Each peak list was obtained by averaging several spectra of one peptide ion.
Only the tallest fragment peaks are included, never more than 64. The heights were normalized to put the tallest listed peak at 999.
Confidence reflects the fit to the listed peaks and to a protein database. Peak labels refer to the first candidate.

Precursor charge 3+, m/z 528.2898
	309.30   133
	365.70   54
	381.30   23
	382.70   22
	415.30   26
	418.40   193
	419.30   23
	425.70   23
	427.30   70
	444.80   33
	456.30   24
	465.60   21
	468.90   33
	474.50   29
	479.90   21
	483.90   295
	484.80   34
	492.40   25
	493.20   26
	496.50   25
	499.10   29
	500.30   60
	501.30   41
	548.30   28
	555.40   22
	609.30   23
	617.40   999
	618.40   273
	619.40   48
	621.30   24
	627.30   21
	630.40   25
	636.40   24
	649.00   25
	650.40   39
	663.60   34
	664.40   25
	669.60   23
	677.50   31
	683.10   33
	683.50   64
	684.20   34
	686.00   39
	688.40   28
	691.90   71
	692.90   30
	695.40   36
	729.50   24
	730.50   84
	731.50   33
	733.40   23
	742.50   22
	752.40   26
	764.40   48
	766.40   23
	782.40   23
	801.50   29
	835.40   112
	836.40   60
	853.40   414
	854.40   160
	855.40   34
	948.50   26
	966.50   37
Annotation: {"617.40": "y5+", "309.30": "y5++", "730.50": "y6+ +L", "801.50": "y7+ +A", "444.80": "y8++ +S", "691.90": "y12++", "548.30": "b5+", "695.40": "b6+ +F", "782.40": "b7+ +S", "853.40": "b8+ +A", "966.50": "b9+ +L", "483.90": "b9++", "835.40": "b8-H2O+", "418.40": "b8-H2O++", "618.40": "y5+ isotope", "731.50": "y6+ isotope", "836.40": "b8-H2O+ isotope", "854.40": "b8+ isotope"}
Best candidate: VTEAFFSALPLM(ox)LK
Confidence: 0.99
Elemental formula: C75H119N15O20S
Theoretical neutral mass: 1581.8477 Da
Matched intensity: 68%
Cleavages seen: 6 of 13
Organism: Escherichia coli

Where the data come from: The sample under study is from Escherichia coli. Peptides were fragmented with CID. MS2 resolution: low (0.5 m/z tolerance).